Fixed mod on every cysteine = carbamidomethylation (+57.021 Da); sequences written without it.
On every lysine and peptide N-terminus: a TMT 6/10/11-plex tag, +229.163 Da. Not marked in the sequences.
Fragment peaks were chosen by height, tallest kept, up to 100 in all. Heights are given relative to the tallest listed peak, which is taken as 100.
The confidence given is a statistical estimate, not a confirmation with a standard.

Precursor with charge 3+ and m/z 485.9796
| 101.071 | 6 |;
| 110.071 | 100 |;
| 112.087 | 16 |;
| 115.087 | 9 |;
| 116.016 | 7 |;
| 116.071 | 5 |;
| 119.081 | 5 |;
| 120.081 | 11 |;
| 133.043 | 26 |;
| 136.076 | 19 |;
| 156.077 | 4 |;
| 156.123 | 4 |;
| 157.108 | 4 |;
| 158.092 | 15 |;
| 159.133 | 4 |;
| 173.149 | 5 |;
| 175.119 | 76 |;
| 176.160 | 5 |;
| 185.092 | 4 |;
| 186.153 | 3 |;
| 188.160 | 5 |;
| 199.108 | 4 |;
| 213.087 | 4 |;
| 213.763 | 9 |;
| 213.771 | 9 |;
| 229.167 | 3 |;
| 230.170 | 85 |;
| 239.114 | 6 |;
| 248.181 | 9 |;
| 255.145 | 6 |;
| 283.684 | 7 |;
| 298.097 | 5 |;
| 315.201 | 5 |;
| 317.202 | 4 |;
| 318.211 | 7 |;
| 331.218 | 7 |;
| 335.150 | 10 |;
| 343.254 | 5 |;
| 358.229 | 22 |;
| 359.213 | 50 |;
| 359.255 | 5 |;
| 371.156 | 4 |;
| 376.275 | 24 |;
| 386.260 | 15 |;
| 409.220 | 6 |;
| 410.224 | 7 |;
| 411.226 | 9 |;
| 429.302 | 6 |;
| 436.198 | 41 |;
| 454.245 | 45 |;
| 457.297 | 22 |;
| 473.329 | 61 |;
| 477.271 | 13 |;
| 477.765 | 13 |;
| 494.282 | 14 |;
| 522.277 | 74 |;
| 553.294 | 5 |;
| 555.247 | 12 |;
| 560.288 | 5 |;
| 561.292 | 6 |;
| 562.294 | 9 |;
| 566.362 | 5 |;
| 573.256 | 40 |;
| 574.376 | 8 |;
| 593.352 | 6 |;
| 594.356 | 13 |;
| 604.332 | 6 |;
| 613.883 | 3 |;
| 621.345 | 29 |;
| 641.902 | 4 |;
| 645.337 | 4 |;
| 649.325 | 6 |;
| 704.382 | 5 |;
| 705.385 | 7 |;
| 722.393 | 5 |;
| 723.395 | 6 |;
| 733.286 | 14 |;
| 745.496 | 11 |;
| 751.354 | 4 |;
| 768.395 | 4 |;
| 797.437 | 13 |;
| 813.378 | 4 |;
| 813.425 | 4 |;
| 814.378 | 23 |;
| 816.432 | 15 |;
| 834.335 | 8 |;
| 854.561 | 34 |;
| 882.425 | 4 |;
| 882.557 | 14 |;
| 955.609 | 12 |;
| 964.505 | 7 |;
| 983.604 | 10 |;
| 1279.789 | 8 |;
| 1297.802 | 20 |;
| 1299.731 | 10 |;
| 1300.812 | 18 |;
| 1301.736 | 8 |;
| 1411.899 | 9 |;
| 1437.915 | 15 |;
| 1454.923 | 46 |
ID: KASHTPK
Reliability: 0.85
PTMs: only the fixed ones; Monoisotopic mass: 1454.9178 Da; Error: -0.6 ppm; Share of listed intensity explained: 25%; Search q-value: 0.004; From protein: Ribosomal L1 domain-containing protein 1 (RSL1D1, O76021); Residues: 472-478; Observed mass: 1454.917 Da; Order taken from the database: K1-S3
Ion assignments: y1 +K = 376.275, y2 +P = 473.329, y3 +T = 574.376, b3 +KAS = 745.496, b4 +H = 882.557, b5 +T = 983.604, a4 = 854.561, a5 = 955.609, imm(H) = 110.071, cleaved tag = 230.170

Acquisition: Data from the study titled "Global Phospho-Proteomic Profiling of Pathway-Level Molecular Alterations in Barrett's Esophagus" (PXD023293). Sample: Homo sapiens. Conditions of this sample: material: esophageal biopsy; multiplexed: Barrett's esophagus, paired adjacent normal and non-Barrett's control biopsies. Enzyme used for proteolysis: trypsin. Run on Q Exactive HF-X. Where isotope peaks gave a fragment's charge, it was converted to its singly charged m/z.